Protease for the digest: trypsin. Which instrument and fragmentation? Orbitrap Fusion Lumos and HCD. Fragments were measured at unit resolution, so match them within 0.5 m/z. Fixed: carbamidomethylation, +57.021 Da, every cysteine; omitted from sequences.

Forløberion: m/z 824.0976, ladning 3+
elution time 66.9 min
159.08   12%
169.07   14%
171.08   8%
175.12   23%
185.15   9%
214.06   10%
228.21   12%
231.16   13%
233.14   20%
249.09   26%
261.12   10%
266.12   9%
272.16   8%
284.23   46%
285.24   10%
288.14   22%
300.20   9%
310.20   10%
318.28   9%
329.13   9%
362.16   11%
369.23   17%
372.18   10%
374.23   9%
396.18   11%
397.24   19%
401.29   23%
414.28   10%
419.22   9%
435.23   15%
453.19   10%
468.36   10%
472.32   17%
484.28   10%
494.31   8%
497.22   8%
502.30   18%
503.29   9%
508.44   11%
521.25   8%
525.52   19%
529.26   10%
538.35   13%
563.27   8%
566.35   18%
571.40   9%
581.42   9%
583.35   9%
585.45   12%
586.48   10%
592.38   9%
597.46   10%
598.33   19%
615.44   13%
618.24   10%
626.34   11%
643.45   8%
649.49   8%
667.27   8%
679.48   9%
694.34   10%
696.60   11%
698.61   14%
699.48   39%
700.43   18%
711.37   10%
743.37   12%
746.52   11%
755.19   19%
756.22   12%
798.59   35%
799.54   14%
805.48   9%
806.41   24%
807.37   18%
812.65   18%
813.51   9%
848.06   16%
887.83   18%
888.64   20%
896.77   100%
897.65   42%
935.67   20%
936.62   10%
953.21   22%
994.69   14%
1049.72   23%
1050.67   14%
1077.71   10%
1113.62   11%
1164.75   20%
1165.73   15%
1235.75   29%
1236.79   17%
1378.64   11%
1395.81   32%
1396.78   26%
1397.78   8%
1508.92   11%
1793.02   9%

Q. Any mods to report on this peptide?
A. Yes, specifically oxidation on M5.

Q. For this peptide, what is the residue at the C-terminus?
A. R, that is, arginine.

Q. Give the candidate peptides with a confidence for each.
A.
1) IGFTM(ox)LPADLCADNHVNLALLR (confidence 0.99)

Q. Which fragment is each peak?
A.
| m/z | ion |
|---|---|
| 896.77 | y16++ |
| 699.48 | y6 |
| 798.59 | y7 |
| 1395.81 | y12 |
| 1235.75 | y11 or b11 |
| 1396.78 | y12 M+1 |
| 175.12 | y1 |
| 401.29 | y3 or b4-H2O |
| 1049.72 | y9 |
| 288.14 | y2 |
| 953.21 | y17++ |
| 935.67 | y8 |
| 1164.75 | y10 |
| 525.52 | y9++ |
| 755.19 | y13++ |
| 566.35 | b5 |
| 700.43 | y6 M+1 |
| 812.65 | y14++ |
| 472.32 | y4 |
| 848.06 | y15++ |
| 1165.73 | y10 M+1 |
| 1050.67 | y9 M+1 |
| 698.61 | y12++ |
| 799.54 | y7 M+1 |
| 538.35 | a5 or b10++ |
| 585.45 | y5 |
| 1508.92 | y13 |
| 711.37 | b13++ |
| 936.62 | y8 M+1 |
| 618.24 | b11++ or y11++ |
| 468.36 | y8++ |
| 679.48 | b6 |
| 419.22 | b4 |
| 318.28 | b3 |
| 300.20 | b3-H2O |

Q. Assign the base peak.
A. At m/z 896.77: y16++, corresponding to the last 16 residues (PADLCADNHVNLALLR), charge 2+.

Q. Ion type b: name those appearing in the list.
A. b3, b4, b5, b6 and b13.

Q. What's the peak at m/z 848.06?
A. m/z 848.06 is assigned as y15++, that is, the last 15 residues (ADLCADNHVNLALLR), charge 2+.